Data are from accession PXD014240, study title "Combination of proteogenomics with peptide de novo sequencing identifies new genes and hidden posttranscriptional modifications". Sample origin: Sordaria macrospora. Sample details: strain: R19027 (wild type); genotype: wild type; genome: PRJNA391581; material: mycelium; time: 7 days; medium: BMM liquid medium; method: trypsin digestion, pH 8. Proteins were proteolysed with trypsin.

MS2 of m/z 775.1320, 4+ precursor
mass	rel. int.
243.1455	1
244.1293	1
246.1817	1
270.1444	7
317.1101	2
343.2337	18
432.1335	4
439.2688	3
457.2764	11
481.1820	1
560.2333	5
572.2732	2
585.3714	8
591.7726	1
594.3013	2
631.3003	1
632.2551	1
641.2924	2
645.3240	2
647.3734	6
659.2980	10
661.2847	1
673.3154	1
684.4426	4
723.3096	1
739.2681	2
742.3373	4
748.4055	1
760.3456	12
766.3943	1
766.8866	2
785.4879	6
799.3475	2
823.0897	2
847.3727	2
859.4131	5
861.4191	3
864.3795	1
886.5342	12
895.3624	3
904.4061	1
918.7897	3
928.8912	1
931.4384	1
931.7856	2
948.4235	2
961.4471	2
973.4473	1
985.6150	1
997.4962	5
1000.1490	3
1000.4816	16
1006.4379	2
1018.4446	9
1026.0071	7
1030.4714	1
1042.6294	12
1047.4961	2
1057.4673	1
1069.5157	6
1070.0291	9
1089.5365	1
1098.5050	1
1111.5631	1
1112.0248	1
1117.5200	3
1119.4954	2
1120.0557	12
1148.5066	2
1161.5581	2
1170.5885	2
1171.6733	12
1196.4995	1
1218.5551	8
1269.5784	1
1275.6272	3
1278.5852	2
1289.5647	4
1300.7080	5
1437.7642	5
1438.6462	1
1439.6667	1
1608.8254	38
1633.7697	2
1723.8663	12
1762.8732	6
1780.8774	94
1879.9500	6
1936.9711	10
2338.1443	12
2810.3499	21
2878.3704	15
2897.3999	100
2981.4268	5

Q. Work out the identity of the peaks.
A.
m/z 246.1817: y2
m/z 343.2337: y3
m/z 457.2764: y4
m/z 585.3714: y5
m/z 684.4426: y6
m/z 785.4879: y7
m/z 886.5342: y8
m/z 985.6150: y9
m/z 1042.6294: y10
m/z 1171.6733: y11
m/z 1300.7080: y12
m/z 1437.7642: y13
m/z 1608.8254: y16
m/z 1723.8663: y17
m/z 1780.8774: y18
m/z 594.3013: y18+++
m/z 1879.9500: y19
m/z 1936.9711: y20
m/z 997.4962: y21++
m/z 1026.0071: y22++
m/z 1069.5157: y23++
m/z 1120.0557: y24++
m/z 2338.1443: y25
m/z 2810.3499: y30
m/z 2897.3999: y31
m/z 1000.1490: y32+++
m/z 632.2551: b7
m/z 760.3456: b8
m/z 859.4131: b9
m/z 1047.4961: b11
m/z 1161.5581: b13
m/z 1218.5551: b14
m/z 439.2688: y4-H2O
m/z 1762.8732: y18-H2O
m/z 2981.4268: y32-NH3
m/z 270.1444: b3-H2O
m/z 742.3373: b8-H2O
m/z 1030.4714: b11-NH3
m/z 572.2732: b13-H2O++
m/z 1148.5066: b26-NH3++
m/z 243.1455: internal KN
m/z 244.1293: internal DK
m/z 317.1101: internal SGGD

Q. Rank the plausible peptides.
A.
#1 VTSGGDDKVTSGGGVGDGGGHEEGVTTVKNPVK, 99%

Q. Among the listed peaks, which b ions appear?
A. b7, b8, b9, b11, b13 and b14.

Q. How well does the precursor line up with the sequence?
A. From the calculated m/z, 775.1313, an error of +0.9 ppm follows.

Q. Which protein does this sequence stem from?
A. Uncharacterized protein (SMACR_00612, A0A8S8ZL82), residues 144 to 176.